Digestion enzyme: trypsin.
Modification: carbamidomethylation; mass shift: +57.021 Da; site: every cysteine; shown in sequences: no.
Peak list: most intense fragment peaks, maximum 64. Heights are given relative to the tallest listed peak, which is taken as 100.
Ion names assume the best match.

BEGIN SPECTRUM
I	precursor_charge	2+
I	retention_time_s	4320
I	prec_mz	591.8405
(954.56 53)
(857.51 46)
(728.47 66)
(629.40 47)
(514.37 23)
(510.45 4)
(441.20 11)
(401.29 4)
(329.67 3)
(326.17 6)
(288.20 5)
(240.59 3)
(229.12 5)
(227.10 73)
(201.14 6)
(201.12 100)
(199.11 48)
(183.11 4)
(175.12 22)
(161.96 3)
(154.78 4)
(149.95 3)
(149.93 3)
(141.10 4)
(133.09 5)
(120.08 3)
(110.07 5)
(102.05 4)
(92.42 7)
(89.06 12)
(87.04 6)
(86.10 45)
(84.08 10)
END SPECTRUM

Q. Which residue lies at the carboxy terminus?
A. Residue: arginine (R).

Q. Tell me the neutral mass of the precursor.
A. Using (m/z − 1.00728) × 2, the mass is 1181.666 Da.

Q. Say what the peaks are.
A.
ion	m/z
a2	201.12
int. PE	227.10
y6	728.47
y8	954.56
int. PE-28	199.11
y5	629.40
y7	857.51
immonium L/I	86.10
y4	514.37
y1	175.12
int. PEVD	441.20
b3	326.17
b2	229.12
y2	288.20
immonium E	102.05
y3	401.29

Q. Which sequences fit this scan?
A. DLPEVDLLLR, 99%

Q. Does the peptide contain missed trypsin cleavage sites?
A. There are none.

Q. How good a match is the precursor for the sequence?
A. Expected m/z 591.8401; deviation +0.7 ppm.

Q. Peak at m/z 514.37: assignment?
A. You are looking at y4 at m/z 514.37, which corresponds to the last 4 residues (LLLR), charge 1+.